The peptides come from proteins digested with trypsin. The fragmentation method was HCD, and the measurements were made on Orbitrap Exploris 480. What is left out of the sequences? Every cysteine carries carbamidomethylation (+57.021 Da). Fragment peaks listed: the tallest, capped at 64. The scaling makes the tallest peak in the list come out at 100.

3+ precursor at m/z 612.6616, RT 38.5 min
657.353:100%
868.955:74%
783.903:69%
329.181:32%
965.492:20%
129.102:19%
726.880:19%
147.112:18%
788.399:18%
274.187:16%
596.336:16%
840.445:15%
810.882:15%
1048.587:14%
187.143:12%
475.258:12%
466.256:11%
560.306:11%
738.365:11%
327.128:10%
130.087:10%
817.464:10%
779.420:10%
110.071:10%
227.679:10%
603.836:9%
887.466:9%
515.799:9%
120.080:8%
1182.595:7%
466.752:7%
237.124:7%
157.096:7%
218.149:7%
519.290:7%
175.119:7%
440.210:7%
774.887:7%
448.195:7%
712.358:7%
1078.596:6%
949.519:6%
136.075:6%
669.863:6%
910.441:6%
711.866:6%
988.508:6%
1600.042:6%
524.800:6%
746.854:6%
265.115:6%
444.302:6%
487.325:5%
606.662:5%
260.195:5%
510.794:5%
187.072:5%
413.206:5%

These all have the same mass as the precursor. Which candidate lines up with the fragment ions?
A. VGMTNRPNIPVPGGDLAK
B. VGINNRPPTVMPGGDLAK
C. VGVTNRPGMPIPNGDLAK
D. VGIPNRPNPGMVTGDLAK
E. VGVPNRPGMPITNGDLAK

Candidate B.

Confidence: 99%
Fragment matches: a2 at 129.102, y1-NH3 at 130.087, y1 at 147.112, b2 at 157.096, y2 at 218.149, internal-PGGD at 327.128, y7²⁺ at 329.181, internal-PGGDL at 440.210, b9-H2O²⁺ at 466.256, b9-NH3²⁺ at 466.752, b9²⁺ at 475.258, b10²⁺ at 524.800, y6 at 560.306, precursor-H2O³⁺ at 606.662, y7 at 657.353, y13²⁺ at 669.863, y14²⁺ at 726.880, y15²⁺ at 783.903, y8 at 788.399, y16²⁺ at 840.445, y17²⁺ at 868.955, y9 at 887.466, b9 at 949.519, y10 at 988.508, b10 at 1048.587